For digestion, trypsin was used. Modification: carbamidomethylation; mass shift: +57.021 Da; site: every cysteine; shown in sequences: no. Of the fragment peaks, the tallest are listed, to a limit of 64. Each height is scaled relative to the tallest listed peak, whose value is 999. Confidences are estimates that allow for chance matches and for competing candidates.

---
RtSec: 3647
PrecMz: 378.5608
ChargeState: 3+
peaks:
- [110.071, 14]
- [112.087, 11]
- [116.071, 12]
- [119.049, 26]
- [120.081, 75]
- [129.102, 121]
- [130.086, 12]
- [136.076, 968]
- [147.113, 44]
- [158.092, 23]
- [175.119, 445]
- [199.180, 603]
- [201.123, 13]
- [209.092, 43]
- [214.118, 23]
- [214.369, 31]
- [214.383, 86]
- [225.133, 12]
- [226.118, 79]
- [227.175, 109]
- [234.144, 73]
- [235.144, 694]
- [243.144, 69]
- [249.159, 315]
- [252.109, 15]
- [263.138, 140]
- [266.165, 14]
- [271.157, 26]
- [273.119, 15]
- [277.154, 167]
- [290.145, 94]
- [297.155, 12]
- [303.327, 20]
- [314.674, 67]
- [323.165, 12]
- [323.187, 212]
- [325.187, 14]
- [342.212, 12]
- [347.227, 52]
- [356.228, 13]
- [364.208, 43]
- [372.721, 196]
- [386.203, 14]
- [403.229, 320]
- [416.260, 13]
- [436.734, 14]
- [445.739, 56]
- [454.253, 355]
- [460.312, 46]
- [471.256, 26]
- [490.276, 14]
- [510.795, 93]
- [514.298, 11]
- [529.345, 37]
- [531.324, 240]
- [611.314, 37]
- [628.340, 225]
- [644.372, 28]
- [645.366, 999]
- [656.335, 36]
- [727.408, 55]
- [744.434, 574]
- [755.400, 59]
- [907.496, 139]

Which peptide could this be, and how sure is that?
IIYVNKLDR (99%)

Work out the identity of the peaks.
112.087 is immonium R-NH3, 136.076 is immonium Y, 158.092 is y1-NH3, 175.119 is y1, 199.180 is a2, 214.118 is int. VN, 227.175 is b2, 235.144 is int. YV-CO, 243.144 is int. NK, 249.159 is int. IY-CO, 263.138 is int. YV, 266.165 is y4²⁺, 273.119 is y2-NH3, 277.154 is int. IY, 290.145 is y2, 314.674 is y5-NH3²⁺, 323.187 is y5²⁺, 342.212 is int. VNK, 356.228 is int. NKL, 364.208 is y6-NH3²⁺, 372.721 is y6²⁺, 386.203 is y3-NH3, 403.229 is y3, 445.739 is y7-NH3²⁺, 454.253 is y7²⁺, 471.256 is int. NKLD, 510.795 is y8²⁺, 514.298 is y4-NH3, 531.324 is y4, 628.340 is y5-NH3, 645.366 is y5, 727.408 is y6-NH3, 744.434 is y6, 907.496 is y7

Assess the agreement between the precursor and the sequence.
Calc. m/z 378.5608, error +0.1 ppm.

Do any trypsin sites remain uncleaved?
1: after K6.

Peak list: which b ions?
b2.

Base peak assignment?
m/z 645.366 is labelled y5, which refers to the last 5 residues (NKLDR), charge 1+.